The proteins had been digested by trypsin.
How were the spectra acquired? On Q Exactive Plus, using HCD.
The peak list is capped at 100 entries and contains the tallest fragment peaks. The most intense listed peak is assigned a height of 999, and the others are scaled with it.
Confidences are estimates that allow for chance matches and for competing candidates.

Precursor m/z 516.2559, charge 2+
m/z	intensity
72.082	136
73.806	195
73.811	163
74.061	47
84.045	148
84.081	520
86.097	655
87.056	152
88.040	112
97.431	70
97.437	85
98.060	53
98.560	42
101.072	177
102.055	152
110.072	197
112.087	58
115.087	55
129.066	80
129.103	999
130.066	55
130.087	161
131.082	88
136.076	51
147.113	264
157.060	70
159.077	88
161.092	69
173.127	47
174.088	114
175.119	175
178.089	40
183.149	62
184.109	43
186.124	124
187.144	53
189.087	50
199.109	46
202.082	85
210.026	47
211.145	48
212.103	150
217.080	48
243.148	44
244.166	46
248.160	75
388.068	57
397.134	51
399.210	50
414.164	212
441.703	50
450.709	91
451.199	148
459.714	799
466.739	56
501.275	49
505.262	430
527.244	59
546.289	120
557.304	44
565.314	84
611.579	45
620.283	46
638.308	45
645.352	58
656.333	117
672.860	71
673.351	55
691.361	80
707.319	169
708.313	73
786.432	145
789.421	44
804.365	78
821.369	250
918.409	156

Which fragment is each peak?
y1 at 147.113, y5 at 505.262, y6 at 620.283, y7 at 707.319, y8 at 821.369, y9 at 918.409, y9(2+) at 459.714, b2 at 211.145, b5 at 527.244, y1-H2O at 129.103, y1-NH3 at 130.087, y9-H2O(2+) at 450.709, y9-NH3(2+) at 451.199, a2 at 183.149, int PNSD at 414.164, Imm-K-NH3 at 84.081, Imm-L/I at 86.097, Imm-N at 87.056, Imm-D at 88.040

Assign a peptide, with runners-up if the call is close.
* IPNSDPSSSK [high, 99%]

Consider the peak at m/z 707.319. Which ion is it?
Peak m/z 707.319 -> y7: the last 7 residues (SDPSSSK), charge 1+.

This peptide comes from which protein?
Squalene synthase (Fdft1, P53798), residues 349 to 358 (other genes whose proteins hold it: 1).

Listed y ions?
y1, y5, y6, y7, y8 and y9.